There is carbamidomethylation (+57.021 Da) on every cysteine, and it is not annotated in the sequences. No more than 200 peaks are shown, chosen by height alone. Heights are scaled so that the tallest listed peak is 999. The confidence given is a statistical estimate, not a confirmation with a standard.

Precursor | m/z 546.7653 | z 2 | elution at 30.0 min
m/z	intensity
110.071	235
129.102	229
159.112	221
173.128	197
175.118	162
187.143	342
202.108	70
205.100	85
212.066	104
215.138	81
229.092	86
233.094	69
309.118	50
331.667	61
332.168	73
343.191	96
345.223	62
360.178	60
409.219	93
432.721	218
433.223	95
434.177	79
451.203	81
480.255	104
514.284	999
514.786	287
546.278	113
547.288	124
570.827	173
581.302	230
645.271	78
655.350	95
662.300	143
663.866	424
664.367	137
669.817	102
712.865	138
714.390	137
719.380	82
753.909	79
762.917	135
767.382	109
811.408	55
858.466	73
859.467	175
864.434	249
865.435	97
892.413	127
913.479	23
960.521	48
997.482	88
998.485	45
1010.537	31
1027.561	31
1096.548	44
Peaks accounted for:
* 864.43 = y7+
* 581.30 = y5+
* 432.72 = y7++
* 175.12 = y1+
* 767.38 = y6+
* 212.07 = b2-NH3+
* 480.26 = y4+
* 865.44 = y7+ isotope
* 433.22 = y7++ isotope
* 409.22 = y3+
* 229.09 = b2+
* 309.12 = b3-NH3+
Candidates, best first: {"NNPWTAAYR": "99%"}
Chemical formula: C49H69N15O14 | Intensity explained: 21% | Backbone bonds with an ion: 6 of 8 | Measured neutral mass: 1091.516 Da | Order not fixed by the main ion series: A7-Y8

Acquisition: The specimen is from Mycolicibacterium smegmatis. Conditions of this sample: material: cells; genotype: ApeB-FLAG; treatment: anhydrotetracycline induction; dose: 10 ng/mL anhydrotetracycline; time: stationary phase (24 h); medium: Middlebrook 7H9 with 0.2% glycerol and 0.05% Tween 80; extract: anti-FLAG immunoprecipitation eluate. enzyme=trypsin. The instrument in this experiment was Orbitrap Fusion Lumos; ions were fragmented by HCD.